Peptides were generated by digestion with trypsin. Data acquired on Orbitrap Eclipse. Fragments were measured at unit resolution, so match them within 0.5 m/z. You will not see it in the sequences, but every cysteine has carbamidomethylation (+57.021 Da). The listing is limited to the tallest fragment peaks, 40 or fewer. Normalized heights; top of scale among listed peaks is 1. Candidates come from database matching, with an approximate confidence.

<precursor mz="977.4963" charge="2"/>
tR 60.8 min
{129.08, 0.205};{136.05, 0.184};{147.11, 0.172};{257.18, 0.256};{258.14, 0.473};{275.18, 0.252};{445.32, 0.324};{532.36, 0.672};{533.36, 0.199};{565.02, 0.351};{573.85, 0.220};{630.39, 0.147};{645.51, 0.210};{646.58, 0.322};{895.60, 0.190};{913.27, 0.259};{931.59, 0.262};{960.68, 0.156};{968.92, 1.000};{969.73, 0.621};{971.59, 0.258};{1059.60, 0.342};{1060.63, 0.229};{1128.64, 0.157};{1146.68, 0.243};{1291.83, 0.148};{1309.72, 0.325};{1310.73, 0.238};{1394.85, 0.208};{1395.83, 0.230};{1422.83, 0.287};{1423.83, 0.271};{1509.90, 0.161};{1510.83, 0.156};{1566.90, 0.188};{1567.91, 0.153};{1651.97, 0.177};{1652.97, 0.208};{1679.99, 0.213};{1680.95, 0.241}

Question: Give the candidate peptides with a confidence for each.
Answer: ERQSESTLQSYISGLQK, 99%

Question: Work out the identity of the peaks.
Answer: 147.11 -> y_1, 275.18 -> y_2, 445.32 -> y_4, 532.36 -> y_5, 645.51 -> y_6, 895.60 -> y_8, 913.27 -> y_16(2+), 630.39 -> b_5, 931.59 -> b_8, 1059.60 -> b_9, 1146.68 -> b_10, 573.85 -> b_10(2+), 1309.72 -> b_11, 1422.83 -> b_12, 1509.90 -> b_13, 1566.90 -> b_14, 1679.99 -> b_15, 257.18 -> y_2-H2O, 1128.64 -> b_10-H2O, 565.02 -> b_10-H2O(2+), 1291.83 -> b_11-H2O, 646.58 -> b_11-H2O(2+), 258.14 -> a_2, 1394.85 -> a_12, 1651.97 -> y_15-NH3 or a_15, 968.92 -> prec-H2O(2+), 136.05 -> Y immonium, 533.36 -> y_5 iso1, 1060.63 -> b_9 iso1, 1310.73 -> b_11 iso1, 1423.83 -> b_12 iso1, 1510.83 -> b_13 iso1, 1567.91 -> b_14 iso1, 1680.95 -> b_15 iso1